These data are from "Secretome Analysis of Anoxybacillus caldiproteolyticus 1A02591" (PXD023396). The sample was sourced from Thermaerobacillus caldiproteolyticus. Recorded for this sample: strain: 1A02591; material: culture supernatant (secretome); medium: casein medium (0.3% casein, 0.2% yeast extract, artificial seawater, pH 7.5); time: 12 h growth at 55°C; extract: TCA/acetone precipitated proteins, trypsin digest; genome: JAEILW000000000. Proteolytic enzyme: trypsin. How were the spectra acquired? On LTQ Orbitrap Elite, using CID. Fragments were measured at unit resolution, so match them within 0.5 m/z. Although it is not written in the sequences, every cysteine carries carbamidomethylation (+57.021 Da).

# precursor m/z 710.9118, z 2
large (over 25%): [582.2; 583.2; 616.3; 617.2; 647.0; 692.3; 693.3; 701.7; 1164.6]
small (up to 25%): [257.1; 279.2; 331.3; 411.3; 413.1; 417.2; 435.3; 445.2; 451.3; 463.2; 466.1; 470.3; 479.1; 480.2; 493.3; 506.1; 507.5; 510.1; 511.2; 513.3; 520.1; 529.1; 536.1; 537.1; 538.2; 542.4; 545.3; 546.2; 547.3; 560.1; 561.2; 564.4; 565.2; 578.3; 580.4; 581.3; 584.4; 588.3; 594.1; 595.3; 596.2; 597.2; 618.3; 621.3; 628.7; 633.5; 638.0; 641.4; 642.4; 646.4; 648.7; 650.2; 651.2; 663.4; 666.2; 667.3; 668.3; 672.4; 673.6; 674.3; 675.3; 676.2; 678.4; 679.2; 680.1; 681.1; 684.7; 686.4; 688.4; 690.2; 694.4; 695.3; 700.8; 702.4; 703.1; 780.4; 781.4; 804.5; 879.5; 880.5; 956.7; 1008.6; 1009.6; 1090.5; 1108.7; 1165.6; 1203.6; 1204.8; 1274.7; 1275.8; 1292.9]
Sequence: KKGVEVYTNALAK, probability 99%
Modifications: none
Chemical formula: C64H109N17O19
Precursor mass error: +0.3 ppm
Bonds covered: 9 of 12
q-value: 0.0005
From protein: Dihydrolipoyl dehydrogenase (HNR31_000918, A0A7W0BXL3)
Taxon: Thermaerobacillus caldiproteolyticus
Observed mass: 1419.809 Da
Order not fixed by the main ion series: G3-V4, T8-A10
Peak identities: [(331.3, "y3"), (542.4, "b5"), (638.0, "b12^2 or y12-H2O^2"), (641.4, "b6"), (642.4, "b6+i"), (647.0, "y12^2"), (701.7, "prec-H2O^2"), (780.4, "y7"), (781.4, "y7+i"), (804.5, "b7"), (879.5, "y8"), (880.5, "y8+i"), (1008.6, "y9"), (1009.6, "y9+i"), (1164.6, "y11"), (1165.6, "y11+i"), (1203.6, "b11"), (1204.8, "b11+i"), (1274.7, "b12"), (1275.8, "b12+i")]